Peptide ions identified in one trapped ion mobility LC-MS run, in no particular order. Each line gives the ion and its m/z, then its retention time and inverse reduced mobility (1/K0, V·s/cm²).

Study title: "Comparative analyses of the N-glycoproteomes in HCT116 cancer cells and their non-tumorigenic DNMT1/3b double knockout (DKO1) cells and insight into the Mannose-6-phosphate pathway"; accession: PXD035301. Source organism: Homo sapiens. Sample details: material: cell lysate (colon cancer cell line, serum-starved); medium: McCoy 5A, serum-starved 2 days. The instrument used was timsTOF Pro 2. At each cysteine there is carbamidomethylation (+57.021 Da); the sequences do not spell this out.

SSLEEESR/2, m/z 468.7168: 3.3 min, 1/K0 0.808
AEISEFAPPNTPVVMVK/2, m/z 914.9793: 38.8 min, 1/K0 1.121
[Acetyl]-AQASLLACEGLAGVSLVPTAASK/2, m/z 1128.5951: 50.2 min, 1/K0 1.351
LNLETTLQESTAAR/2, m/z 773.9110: 39.4 min, 1/K0 1.048
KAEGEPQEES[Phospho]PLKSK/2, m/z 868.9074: 8.8 min, 1/K0 1.063
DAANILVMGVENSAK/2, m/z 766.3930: 37.3 min, 1/K0 1.103
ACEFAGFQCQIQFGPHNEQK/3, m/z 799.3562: 32.2 min, 1/K0 0.929
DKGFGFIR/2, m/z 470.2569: 22.6 min, 1/K0 0.827
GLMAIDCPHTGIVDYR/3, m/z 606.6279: 31.1 min, 1/K0 0.867
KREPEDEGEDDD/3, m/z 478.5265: 0.4 min, 1/K0 0.717
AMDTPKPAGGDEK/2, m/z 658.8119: 8.0 min, 1/K0 0.955
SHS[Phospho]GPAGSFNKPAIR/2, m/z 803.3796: 14.6 min, 1/K0 1.033
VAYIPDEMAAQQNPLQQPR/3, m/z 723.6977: 34.6 min, 1/K0 0.969
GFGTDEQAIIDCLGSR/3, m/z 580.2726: 38.6 min, 1/K0 0.847
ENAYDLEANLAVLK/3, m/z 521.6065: 39.9 min, 1/K0 0.823
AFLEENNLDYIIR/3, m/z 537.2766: 41.6 min, 1/K0 0.809
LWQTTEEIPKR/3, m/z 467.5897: 20.0 min, 1/K0 0.793
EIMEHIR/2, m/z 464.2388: 11.8 min, 1/K0 0.823
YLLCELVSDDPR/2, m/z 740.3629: 37.1 min, 1/K0 1.056
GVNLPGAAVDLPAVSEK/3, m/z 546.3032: 36.9 min, 1/K0 0.903
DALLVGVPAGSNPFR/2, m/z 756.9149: 40.9 min, 1/K0 1.039
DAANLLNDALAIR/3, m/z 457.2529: 44.4 min, 1/K0 0.756
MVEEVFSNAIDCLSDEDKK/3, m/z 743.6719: 39.2 min, 1/K0 0.947
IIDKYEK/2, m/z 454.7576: 6.0 min, 1/K0 0.847
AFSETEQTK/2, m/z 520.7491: 7.2 min, 1/K0 0.860
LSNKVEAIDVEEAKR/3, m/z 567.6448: 16.2 min, 1/K0 0.900
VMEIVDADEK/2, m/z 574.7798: 21.0 min, 1/K0 0.915
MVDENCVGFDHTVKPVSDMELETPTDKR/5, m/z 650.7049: 29.5 min, 1/K0 0.942
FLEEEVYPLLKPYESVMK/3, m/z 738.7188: 48.9 min, 1/K0 0.995
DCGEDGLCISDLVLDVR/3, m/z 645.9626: 49.0 min, 1/K0 0.910
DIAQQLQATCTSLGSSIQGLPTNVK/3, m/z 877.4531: 45.5 min, 1/K0 1.110